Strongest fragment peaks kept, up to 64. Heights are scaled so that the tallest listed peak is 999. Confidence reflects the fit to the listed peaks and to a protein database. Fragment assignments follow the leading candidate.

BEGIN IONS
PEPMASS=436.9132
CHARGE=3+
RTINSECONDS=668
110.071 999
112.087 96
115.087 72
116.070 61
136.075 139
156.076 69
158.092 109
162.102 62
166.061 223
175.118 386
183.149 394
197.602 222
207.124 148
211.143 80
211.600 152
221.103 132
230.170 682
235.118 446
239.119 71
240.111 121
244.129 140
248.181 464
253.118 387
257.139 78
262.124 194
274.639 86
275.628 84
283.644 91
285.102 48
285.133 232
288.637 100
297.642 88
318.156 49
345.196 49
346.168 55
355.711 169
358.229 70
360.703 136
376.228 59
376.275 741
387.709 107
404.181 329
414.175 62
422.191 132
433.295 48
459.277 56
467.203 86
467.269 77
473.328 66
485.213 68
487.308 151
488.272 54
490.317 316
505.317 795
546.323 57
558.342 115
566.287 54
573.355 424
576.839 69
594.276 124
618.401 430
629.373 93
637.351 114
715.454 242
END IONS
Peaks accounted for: y1 = 376.275, y2 = 505.317, y3 = 618.401, y4 = 715.454, y4(2+) = 358.229, b2 = 285.133, b3 = 422.191, b3(2+) = 211.600, b4(2+) = 262.124, b5 = 594.276, b5(2+) = 297.642, b6(2+) = 346.168, y2-H2O = 487.308, b3-H2O = 404.181, b4-H2O(2+) = 253.118, b5-H2O(2+) = 288.637, a2 = 257.139, int. PL-CO = 183.149, int. PL = 211.143, immonium H = 110.071, tag ion = 230.170
ID: HFHTAPLEK[TMT6plex] 0.99
Modifications: a TMT 6/10/11-plex tag on K9; Share of listed intensity explained: 54%; Backbone bonds with an ion: 7 of 8; Observed mass: 1307.718 Da; Residues the ladder does not order: H1-F2

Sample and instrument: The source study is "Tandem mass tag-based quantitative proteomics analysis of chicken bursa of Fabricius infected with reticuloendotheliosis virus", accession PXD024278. The sample is from Gallus gallus. Sample conditions: strain: specific-pathogen-free chicken; material: bursa of Fabricius; fraction: 8. Protease for the digest: trypsin. Data were collected with HCD fragmentation on Q Exactive Plus.